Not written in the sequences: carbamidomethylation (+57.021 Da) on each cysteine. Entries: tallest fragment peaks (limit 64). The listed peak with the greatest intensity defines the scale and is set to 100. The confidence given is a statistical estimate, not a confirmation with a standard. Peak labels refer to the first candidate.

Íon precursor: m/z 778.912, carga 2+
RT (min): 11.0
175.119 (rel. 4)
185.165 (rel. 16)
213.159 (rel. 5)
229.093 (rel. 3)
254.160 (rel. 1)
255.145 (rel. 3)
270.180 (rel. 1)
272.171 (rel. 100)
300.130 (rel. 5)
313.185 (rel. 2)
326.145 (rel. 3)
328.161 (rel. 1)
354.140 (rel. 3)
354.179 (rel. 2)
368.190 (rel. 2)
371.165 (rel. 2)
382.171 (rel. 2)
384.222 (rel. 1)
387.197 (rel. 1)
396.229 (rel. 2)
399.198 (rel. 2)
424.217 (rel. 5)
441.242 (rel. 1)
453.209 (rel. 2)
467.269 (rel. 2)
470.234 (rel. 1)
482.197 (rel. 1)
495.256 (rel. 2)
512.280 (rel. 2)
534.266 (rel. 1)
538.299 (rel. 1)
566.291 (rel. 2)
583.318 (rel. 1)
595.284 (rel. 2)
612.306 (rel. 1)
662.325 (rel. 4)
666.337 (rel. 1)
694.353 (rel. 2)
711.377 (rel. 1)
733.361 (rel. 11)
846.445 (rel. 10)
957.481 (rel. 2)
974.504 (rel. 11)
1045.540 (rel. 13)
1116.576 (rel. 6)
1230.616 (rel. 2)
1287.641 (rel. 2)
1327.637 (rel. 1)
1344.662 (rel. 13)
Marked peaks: [(272.171, "y2"), (185.165, "a2"), (1344.662, "y13"), (1045.540, "y9"), (974.504, "y8"), (733.361, "y6"), (846.445, "y7"), (1116.576, "y10"), (424.217, "b5-NH3"), (300.130, "GGNA internal"), (213.159, "b2"), (662.325, "y5"), (175.119, "y1"), (229.093, "GGN internal"), (255.145, "y2-NH3"), (495.256, "b6-NH3"), (957.481, "y8-NH3"), (566.291, "b7-NH3"), (1230.616, "y11"), (1287.641, "y12"), (512.280, "b6"), (694.353, "b8-NH3"), (313.185, "AQL internal"), (1327.637, "y13-NH3"), (711.377, "b8"), (534.266, "y4"), (583.318, "b7"), (441.242, "b5"), (387.197, "y3"), (328.161, "VGGN internal"), (254.160, "y2-H2O"), (270.180, "b3"), (384.222, "AAQL internal")]
Candidate peptides:
1) IVGGNAAQLAQFDPR (99%)
Molecular formula: C68H109N21O21
Measured neutral mass: 1555.809 Da

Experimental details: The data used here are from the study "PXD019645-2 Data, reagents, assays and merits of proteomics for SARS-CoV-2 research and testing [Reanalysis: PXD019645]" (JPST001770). Enzyme: trypsin. Spectrometer: Orbitrap Fusion Lumos.